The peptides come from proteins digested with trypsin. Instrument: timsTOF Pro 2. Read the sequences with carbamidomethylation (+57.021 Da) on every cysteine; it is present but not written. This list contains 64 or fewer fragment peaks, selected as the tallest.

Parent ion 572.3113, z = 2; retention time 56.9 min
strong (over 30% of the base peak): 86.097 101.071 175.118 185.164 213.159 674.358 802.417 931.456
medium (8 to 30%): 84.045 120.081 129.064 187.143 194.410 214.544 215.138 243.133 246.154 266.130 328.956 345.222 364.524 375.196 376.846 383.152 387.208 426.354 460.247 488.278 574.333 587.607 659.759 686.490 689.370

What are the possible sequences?
VLEQWLEAR
ID confidence: 0.99

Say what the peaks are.
175.118 [y1]; 246.154 [y2]; 375.196 [y3]; 488.278 [y4]; 674.358 [y5]; 802.417 [y6]; 931.456 [y7]; 213.159 [b2]; 185.164 [a2]; 215.138 [LE-28 internal]; 243.133 [LE internal]; 84.045 [Imm-E-18]; 86.097 [Imm-L/I]; 101.071 [Imm-Q]